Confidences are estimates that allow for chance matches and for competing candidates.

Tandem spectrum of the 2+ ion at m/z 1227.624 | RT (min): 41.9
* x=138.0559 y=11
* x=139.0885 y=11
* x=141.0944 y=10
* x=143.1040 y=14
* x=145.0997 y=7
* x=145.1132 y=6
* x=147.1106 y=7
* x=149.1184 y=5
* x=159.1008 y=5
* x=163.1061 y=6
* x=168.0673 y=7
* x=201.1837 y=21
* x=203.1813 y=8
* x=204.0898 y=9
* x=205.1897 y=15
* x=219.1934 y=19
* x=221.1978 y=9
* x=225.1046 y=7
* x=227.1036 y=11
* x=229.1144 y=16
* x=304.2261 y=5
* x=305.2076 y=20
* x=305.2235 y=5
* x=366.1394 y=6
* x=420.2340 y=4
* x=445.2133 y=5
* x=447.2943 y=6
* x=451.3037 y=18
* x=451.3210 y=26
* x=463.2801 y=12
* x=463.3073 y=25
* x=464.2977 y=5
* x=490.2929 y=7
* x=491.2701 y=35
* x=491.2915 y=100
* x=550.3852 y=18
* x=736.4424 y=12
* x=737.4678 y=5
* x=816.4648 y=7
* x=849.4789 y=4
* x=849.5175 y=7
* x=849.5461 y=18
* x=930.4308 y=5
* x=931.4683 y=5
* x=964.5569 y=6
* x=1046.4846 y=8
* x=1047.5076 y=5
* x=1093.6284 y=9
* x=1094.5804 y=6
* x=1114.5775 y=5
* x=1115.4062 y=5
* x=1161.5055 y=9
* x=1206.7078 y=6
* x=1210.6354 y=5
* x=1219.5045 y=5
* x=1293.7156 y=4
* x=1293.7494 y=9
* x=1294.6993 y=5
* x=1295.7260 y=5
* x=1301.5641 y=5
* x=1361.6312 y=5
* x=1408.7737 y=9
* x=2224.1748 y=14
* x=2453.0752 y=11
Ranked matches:
- [iTRAQ8plex]-WPEVDDDSIEDLGEVK[iTRAQ8plex] | 99%
Calculated monoisotopic mass: 2453.2423 Da | Intensity explained: 31% | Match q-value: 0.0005 | Protein's organism: Felis catus | Precursor neutral mass: 2453.233 Da | Stretches of unproven order: P2-V4, G13-E14
Assigned peaks: 451.3210 = y1, 550.3852 = y2, 736.4424 = y4, 849.5461 = y5, 964.5569 = y6, 1206.7078 = y8, 1293.7156 = y9, 1408.7737 = y10, 491.2915 = b1, 816.4648 = b4, 931.4683 = b5, 1361.6312 = b9

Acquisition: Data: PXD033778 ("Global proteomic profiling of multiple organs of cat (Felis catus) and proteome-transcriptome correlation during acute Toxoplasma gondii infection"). The sample was obtained from Felis catus. Sample conditions: time: 7 days post-infection. The proteins were cleaved with trypsin. Spectrometer: TripleTOF 5600.